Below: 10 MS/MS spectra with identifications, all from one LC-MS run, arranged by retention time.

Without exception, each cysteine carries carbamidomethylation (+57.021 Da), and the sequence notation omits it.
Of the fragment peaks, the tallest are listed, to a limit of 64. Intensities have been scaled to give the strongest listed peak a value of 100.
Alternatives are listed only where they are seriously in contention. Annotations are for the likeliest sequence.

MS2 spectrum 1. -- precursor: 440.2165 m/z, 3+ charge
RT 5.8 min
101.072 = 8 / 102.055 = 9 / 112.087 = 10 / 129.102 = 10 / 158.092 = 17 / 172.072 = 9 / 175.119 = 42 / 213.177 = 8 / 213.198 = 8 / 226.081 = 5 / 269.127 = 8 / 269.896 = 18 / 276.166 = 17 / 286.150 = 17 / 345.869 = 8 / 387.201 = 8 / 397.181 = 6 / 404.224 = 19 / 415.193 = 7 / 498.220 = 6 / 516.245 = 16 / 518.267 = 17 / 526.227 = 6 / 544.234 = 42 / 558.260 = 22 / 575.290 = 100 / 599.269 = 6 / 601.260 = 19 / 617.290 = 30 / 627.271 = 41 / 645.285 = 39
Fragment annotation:
101.072	Q immonium
102.055	a1
112.087	R-NH3 immonium
158.092	y1-NH3
172.072	internal GN
175.119	y1
269.127	b2-NH3
276.166	y2
286.150	b2
387.201	a3
397.181	b3-H2O
404.224	y3
415.193	b3
518.267	y4
526.227	b4-H2O
544.234	b4
558.260	y5-NH3
575.290	y5
617.290	a5
627.271	b5-H2O
645.285	b5
What it could be:
1) EREETVGNQTR (99%)
Backbone bonds with an ion: 9 of 10

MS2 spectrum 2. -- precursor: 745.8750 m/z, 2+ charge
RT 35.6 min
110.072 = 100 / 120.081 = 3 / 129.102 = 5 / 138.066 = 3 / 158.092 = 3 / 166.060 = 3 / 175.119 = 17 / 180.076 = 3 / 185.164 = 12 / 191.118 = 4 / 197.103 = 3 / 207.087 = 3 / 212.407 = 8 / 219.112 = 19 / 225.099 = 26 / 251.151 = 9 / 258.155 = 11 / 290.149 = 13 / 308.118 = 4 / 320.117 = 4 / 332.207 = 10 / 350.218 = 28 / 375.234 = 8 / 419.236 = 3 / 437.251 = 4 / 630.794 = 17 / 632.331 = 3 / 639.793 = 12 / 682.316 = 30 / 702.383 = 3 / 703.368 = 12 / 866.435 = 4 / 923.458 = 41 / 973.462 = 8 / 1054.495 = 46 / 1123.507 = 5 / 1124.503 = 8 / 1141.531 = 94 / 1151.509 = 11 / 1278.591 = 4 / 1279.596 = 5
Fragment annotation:
110.072	H immonium
158.092	y1-NH3
175.119	y1
185.164	a2
197.103	internal HS-CO
207.087	internal HS-H2O
225.099	internal HS
251.151	internal LH
332.207	b3-H2O
350.218	b3
375.234	y3
419.236	b4-H2O
437.251	b4
630.794	y11-H2O++
632.331	y5
639.793	y11++
703.368	y6
866.435	y7
923.458	y8
1054.495	y9
1123.507	y10-H2O
1124.503	y10-NH3
1141.531	y10
1278.591	y11
1279.596	y11 M+1
What it could be:
1) VLHSMGYAQELSR (99%)
Backbone bonds with an ion: 9 of 12

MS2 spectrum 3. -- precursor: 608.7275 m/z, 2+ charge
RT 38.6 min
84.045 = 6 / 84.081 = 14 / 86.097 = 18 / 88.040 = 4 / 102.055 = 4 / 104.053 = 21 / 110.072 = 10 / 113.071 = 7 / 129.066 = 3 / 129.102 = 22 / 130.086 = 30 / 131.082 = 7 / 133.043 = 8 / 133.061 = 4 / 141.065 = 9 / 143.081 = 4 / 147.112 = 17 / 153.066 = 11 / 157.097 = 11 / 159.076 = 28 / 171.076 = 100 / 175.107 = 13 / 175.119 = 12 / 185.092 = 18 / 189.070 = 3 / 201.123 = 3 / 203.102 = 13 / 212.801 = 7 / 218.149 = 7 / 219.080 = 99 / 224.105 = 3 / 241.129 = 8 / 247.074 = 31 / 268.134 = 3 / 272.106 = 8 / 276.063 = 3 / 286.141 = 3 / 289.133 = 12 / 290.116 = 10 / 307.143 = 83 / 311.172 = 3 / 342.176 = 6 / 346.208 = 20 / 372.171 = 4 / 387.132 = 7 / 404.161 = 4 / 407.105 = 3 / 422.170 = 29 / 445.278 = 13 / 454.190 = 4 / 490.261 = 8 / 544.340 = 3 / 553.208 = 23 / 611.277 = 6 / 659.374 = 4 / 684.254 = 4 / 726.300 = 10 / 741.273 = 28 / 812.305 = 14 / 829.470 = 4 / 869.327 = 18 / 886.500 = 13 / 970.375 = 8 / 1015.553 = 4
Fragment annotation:
84.081	K-NH3 immonium
88.040	a1
104.053	M immonium
129.066	internal GA
129.102	y1-H2O
130.086	y1-NH3
131.082	internal TG-CO
133.043	C(cam) immonium
141.065	internal TG-H2O
147.112	y1
159.076	internal TG
189.070	internal GM
219.080	a2
247.074	b2
276.063	internal DC
289.133	y2-H2O
290.116	y2-NH3
307.143	y2
387.132	b4-H2O
404.161	y3-H2O
407.105	internal MDC
422.170	y3
553.208	y4
684.254	y5
741.273	y6
812.305	y7
869.327	y8
970.375	y9
What it could be:
1) DMTGAGMMDCK (99%)
Backbone bonds with an ion: 9 of 10

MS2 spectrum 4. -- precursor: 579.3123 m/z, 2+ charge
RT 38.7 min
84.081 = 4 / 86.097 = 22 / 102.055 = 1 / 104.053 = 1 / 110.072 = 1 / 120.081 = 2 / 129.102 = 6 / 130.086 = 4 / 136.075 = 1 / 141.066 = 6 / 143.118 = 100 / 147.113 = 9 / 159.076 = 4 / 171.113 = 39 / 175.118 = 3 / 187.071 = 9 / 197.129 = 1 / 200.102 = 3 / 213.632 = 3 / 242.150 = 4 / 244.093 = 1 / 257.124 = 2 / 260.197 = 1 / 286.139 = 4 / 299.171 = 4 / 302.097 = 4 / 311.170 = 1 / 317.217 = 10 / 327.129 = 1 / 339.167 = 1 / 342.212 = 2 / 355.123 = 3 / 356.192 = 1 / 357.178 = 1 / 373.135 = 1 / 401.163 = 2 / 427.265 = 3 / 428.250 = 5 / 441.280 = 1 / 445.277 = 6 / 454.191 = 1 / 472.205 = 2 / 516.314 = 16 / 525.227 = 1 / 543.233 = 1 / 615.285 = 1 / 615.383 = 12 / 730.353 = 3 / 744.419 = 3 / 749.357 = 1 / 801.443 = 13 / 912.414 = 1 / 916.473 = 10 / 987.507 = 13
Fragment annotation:
84.081	K-NH3 immonium
86.097	L/I immonium
102.055	E immonium
129.102	y1-H2O
130.086	y1-NH3
143.118	a2
147.113	y1
159.076	internal AD-CO
171.113	b2
187.071	internal AD
200.102	internal AQ
242.150	b3
244.093	internal ADG
257.124	internal AQG
260.197	y2
286.139	internal GEV
299.171	internal VAQ
302.097	internal DGE
317.217	y3
339.167	b4-H2O
356.192	internal VAQG
357.178	b4
373.135	internal ADGE
427.265	y4-H2O
428.250	y4-NH3
445.277	y4
516.314	y5
525.227	b6-H2O
543.233	b6
615.383	y6
744.419	y7
801.443	y8
916.473	y9
987.507	y10
What it could be:
1) GIADGEVAQGIK (99%)
Backbone bonds with an ion: 10 of 11

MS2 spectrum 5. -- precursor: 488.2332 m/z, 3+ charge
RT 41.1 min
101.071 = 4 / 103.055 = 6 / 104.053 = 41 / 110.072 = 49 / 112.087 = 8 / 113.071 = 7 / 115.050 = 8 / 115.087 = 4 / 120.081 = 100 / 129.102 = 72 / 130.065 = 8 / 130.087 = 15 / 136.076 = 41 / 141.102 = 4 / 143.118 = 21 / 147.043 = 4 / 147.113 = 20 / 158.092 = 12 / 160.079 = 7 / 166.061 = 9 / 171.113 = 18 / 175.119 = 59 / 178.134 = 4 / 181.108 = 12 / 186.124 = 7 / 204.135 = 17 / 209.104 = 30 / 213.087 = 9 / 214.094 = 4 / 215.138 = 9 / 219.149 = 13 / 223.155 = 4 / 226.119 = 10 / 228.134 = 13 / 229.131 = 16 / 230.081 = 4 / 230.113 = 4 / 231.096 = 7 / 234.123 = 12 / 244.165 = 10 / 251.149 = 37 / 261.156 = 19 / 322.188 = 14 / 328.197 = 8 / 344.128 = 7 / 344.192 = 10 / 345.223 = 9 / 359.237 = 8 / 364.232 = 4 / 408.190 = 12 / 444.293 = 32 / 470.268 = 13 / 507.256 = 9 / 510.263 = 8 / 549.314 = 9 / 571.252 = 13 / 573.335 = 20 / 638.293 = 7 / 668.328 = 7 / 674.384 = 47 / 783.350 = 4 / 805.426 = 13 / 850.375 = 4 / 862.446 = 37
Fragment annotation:
104.053	M immonium
110.072	H immonium
115.050	b2
129.102	y1-H2O
130.087	y1-NH3
136.076	Y immonium
147.113	y1
228.134	b3
261.156	y2
322.188	internal LHA
344.128	internal PDM
344.192	y3-CH4SO
364.232	internal LLH
408.190	y3
507.256	y4-CH4SO
549.314	b6
571.252	y4
638.293	y5-CH4SO
850.375	y7-CH4SO
What it could be:
1) GGLLHAPDMYM[Oxidation]NK (99%)
Backbone bonds with an ion: 7 of 12

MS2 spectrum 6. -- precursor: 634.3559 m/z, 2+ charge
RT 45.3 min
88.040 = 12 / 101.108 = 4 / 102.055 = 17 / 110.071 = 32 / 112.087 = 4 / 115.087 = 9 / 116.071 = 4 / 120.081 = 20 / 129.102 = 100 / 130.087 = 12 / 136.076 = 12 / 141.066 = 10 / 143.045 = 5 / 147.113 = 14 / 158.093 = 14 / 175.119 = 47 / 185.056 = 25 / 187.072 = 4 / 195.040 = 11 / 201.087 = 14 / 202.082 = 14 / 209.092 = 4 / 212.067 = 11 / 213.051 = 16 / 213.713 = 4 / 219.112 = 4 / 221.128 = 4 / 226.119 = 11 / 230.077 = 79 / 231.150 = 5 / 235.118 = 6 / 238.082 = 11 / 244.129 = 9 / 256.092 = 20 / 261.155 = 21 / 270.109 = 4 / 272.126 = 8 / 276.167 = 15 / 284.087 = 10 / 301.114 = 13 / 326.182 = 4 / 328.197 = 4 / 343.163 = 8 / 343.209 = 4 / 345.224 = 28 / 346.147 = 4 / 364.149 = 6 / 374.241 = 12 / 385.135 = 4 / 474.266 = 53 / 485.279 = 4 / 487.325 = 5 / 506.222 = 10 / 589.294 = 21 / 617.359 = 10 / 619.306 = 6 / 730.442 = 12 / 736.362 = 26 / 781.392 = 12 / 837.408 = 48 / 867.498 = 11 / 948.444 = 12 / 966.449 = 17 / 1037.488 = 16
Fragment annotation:
101.108	a1
102.055	E immonium
120.081	F immonium
129.102	y1-H2O
130.087	y1-NH3
136.076	Y immonium
147.113	y1
244.129	y2-NH3
261.155	y2
276.167	b2
374.241	y3
487.325	y4
781.392	b7
What it could be:
1) KFAAEAYILNK (90%)
Backbone bonds with an ion: 5 of 10

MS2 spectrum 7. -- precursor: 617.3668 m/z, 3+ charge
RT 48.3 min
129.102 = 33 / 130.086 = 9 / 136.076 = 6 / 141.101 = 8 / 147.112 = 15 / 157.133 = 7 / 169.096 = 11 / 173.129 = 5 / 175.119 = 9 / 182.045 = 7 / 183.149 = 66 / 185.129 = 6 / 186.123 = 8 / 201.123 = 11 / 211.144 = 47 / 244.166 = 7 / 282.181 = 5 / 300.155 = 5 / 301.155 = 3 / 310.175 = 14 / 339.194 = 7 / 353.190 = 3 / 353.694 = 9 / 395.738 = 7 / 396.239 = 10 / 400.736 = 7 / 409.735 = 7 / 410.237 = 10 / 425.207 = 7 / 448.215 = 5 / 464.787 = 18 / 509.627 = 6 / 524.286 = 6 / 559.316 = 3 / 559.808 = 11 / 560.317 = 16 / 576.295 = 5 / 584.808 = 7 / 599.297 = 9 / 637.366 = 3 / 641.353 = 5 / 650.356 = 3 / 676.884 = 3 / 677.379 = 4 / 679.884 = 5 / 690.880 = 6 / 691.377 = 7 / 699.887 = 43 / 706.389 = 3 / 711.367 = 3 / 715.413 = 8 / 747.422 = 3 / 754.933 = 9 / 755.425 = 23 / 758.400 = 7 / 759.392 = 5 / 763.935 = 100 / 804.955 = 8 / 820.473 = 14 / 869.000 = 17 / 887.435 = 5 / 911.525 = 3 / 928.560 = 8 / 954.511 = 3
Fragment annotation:
129.102	y1-H2O
130.086	y1-NH3
147.112	y1
183.149	a2
211.144	b2
464.787	y7++
509.627	y13+++
715.413	y12++
754.933	y13-H2O++
755.425	y13-NH3++
763.935	y13++
820.473	y14++
869.000	y15++
928.560	y7
What it could be:
1) LPIPTLTADRRQELVK (90%)
Backbone bonds with an ion: 6 of 15

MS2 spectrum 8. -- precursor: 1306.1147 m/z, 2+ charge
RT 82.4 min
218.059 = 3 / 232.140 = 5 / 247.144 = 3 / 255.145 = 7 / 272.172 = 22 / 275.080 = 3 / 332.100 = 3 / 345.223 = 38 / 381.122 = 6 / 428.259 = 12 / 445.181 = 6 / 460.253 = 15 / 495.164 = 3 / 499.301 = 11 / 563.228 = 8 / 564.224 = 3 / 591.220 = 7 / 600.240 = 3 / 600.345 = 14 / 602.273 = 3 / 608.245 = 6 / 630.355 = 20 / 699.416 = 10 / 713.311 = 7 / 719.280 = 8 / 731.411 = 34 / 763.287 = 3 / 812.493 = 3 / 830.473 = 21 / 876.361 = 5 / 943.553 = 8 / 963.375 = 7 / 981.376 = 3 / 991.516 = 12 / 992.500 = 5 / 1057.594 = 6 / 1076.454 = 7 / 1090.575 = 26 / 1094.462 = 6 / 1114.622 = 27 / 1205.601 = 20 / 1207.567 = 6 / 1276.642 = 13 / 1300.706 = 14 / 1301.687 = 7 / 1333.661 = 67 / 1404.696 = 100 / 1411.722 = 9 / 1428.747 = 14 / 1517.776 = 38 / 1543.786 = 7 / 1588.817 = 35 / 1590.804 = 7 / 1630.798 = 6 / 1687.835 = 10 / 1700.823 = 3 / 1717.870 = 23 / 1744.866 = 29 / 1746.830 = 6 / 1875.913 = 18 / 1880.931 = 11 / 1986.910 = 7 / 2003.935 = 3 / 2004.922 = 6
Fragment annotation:
232.140	y2
332.100	internal GCN
345.223	y3
381.122	b3
460.253	y4
495.164	b4
591.220	b5-NH3
608.245	b5
630.355	y6
719.280	b6-NH3
731.411	y7
830.473	y8
943.553	y9
963.375	b9-H2O
981.376	b9
1057.594	y10
1114.622	y11
1300.706	y12
1411.722	y13-NH3
1428.747	y13
1543.786	y14
1630.798	y15
1687.835	y16
1744.866	y17
1875.913	y18
1986.910	y19-NH3
2003.935	y19
2004.922	y19 M+1
What it could be:
1) YGCNLQMGGSDQWGNIVTGIDLGR (90%)
Backbone bonds with an ion: 19 of 23

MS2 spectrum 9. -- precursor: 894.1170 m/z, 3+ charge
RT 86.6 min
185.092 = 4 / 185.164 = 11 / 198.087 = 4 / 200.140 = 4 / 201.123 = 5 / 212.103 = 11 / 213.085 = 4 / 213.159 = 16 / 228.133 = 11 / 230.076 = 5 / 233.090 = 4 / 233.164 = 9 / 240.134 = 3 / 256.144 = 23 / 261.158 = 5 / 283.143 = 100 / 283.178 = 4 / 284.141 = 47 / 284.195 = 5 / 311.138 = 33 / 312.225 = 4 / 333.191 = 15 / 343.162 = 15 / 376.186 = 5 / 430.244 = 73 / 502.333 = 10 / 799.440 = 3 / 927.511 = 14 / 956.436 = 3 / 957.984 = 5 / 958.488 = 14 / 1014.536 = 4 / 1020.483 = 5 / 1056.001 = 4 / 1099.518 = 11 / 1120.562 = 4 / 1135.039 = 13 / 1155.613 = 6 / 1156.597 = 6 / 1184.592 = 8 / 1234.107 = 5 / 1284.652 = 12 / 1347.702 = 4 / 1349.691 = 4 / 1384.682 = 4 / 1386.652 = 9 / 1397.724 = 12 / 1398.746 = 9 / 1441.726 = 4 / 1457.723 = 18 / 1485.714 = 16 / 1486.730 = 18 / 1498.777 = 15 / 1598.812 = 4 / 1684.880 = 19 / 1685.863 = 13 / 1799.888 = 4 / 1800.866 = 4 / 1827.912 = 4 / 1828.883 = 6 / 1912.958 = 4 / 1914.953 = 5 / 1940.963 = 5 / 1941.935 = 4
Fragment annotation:
200.140	internal NI-CO
228.133	internal NI
230.076	internal DN
233.164	internal FL-CO
261.158	internal FL
283.143	a2
311.138	b2
333.191	y2
343.162	internal LDN
376.186	internal FLD
430.244	y3
927.511	y8
957.984	y16++
1014.536	y17++
1120.562	y19-NH3++
1155.613	y10
1284.652	y11
1498.777	y13
1684.880	y14
1914.953	y16
What it could be:
1) YFLDNITEWTLELDRGQGVPWK (90%)
Backbone bonds with an ion: 10 of 21

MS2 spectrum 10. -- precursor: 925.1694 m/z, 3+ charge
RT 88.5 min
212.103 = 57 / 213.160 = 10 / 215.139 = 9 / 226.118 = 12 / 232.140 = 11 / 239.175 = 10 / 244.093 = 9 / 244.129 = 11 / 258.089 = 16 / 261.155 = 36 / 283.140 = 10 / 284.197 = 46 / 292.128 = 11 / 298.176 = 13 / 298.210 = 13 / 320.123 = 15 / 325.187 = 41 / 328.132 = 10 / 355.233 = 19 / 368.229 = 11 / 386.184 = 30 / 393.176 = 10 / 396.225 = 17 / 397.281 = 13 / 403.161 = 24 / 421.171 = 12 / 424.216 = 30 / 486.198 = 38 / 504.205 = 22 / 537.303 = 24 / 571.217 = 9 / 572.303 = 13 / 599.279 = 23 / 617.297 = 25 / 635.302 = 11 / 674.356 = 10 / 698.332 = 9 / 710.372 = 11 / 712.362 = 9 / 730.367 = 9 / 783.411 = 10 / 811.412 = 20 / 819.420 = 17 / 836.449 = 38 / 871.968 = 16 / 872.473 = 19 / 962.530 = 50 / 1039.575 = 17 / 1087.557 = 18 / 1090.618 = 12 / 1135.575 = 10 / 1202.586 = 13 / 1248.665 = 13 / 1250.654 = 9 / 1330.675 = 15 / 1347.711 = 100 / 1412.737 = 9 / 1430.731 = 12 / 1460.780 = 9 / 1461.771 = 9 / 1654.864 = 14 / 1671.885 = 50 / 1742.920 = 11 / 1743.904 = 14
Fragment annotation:
212.103	internal PN
213.160	internal VI
215.139	internal TL
244.129	y2-NH3
258.089	internal PC
261.155	y2
283.140	internal APN
284.197	internal LAV
292.128	a3
298.210	internal LLA
320.123	b3
325.187	internal PNL
355.233	internal AVIA
386.184	internal PCK
393.176	a4
396.225	internal IAPN
397.281	internal LLAV
403.161	b4-H2O
421.171	b4
424.216	y3
504.205	b5-H2O
537.303	y4
617.297	b6-H2O
635.302	b6
674.356	y11++
698.332	internal PCKPNT
819.420	b8
836.449	y14++
871.968	y15++
872.473	y15++ M+1
962.530	y8
1090.618	y9
1248.665	b23-NH3++
1250.654	y10
1330.675	y11-NH3
1347.711	y11
1460.780	y12
1654.864	y14-NH3
1671.885	y14
1742.920	y15
What it could be:
1) DGFTTLLAVIAPNLPCKPNTILYNK (99%)
Backbone bonds with an ion: 14 of 24

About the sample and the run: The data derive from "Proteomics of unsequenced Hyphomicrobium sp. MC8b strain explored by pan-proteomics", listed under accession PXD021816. The sample was sourced from Hyphomicrobium sp. MC8b. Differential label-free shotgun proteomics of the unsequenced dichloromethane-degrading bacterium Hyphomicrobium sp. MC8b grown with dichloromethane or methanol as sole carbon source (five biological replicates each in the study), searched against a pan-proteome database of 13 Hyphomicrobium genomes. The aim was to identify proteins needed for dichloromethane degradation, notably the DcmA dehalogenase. Sample conditions: strain: MC8b; material: cells; medium: mineral minimal medium; time: exponential phase; genome: PRJEB40967. The proteins were cleaved with trypsin. The experiment used Q Exactive HF as its mass spectrometer.